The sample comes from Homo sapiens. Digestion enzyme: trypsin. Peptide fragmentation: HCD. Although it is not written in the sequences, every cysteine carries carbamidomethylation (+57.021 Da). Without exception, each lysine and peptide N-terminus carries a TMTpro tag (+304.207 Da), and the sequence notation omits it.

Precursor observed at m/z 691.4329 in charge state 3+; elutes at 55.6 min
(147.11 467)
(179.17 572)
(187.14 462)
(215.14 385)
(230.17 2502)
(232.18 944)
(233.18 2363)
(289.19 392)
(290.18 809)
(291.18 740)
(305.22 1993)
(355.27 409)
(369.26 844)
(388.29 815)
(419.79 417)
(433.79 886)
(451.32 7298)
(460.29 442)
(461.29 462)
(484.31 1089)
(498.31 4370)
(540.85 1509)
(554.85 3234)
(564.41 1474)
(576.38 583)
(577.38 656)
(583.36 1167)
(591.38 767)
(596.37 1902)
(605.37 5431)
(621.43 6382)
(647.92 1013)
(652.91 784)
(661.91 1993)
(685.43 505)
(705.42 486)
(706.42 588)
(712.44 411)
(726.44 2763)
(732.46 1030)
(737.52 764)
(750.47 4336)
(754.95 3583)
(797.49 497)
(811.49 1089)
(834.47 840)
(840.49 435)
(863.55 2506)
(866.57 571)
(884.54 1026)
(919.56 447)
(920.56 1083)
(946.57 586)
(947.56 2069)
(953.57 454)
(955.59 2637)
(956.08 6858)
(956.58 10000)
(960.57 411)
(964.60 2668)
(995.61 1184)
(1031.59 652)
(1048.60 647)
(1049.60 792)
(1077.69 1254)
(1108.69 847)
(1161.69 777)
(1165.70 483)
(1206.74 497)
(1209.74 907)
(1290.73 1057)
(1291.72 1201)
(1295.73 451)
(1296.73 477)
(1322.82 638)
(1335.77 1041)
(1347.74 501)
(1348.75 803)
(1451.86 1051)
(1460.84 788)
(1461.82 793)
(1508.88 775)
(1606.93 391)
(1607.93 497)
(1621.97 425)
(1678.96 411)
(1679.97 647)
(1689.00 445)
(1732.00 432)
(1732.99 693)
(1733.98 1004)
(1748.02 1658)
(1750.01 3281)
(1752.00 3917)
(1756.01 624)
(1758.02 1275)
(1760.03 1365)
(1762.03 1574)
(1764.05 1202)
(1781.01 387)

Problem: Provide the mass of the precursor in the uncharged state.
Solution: The neutral mass is 2071.277 Da, from (m/z − 1.00728) × 3.

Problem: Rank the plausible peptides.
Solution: KEELTLEGIK, probability 0.99

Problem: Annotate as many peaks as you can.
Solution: y1 451.32, y2 564.41, y3 621.43, y4 750.47, y5 863.55, y6 964.60, y7 1077.69, y8 1206.74, y9 1335.77, b1 737.52, b1++ 369.26, b2 866.57, b2++ 433.79, b3 995.61, b3++ 498.31, b4 1108.69, b4++ 554.85, b5 1209.74, b5++ 605.37, b6 1322.82, b6++ 661.91, b7 1451.86, b7++ 726.44, b8 1508.88, b8++ 754.95, b9 1621.97, b9++ 811.49, y4-H2O 732.46, b5-H2O++ 596.37, b6-H2O++ 652.91, p-H2O+++ 685.43, internal LT-CO 187.14, internal LT 215.14, tag ion 305.22

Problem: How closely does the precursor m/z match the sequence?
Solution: Error in ppm: +2.8 (calculated m/z 691.4310).

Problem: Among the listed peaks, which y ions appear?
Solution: y1, y2, y3, y4, y5, y6, y7, y8 and y9.

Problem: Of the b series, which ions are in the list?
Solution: b1, b2, b3, b4, b5, b6, b7, b8 and b9.

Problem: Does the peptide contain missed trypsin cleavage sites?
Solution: 1 left uncut: after K1.